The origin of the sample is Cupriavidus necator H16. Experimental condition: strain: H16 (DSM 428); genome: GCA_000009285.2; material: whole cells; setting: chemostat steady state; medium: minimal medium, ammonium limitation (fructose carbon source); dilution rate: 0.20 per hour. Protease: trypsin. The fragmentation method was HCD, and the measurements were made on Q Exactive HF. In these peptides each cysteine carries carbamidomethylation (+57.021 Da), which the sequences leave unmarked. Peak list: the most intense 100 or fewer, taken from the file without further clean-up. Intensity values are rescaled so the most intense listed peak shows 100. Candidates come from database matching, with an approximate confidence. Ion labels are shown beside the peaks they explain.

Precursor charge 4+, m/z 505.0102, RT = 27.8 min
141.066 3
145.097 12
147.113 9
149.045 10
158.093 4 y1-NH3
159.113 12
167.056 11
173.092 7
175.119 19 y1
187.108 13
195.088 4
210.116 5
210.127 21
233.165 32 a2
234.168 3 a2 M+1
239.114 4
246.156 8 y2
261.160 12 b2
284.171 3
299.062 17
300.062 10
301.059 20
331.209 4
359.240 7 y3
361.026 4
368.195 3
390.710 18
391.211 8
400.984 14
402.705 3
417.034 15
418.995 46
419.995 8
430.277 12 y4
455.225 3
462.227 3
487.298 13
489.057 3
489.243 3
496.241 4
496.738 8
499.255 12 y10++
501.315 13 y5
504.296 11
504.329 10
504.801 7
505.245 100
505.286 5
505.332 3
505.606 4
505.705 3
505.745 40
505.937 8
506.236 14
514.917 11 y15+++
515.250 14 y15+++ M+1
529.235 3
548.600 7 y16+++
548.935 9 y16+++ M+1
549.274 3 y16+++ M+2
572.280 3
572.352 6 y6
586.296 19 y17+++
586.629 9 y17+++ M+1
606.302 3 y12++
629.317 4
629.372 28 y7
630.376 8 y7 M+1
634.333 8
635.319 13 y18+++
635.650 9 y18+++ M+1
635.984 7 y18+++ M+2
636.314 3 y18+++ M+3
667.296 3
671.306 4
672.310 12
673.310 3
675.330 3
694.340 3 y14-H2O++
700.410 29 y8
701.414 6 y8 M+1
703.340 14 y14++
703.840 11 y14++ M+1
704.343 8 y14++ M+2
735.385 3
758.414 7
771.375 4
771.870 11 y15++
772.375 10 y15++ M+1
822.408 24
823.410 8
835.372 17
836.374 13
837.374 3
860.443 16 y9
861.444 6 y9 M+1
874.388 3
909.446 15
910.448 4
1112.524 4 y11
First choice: IFLTHGHVDHCAGAAALAR (99%)
Modified residues: only the fixed ones
Elemental formula: C88H137N29O24S
Precursor mass error: +0.2 ppm
Intensity explained: 37%
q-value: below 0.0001
Order not shown by the fragments: G6-H7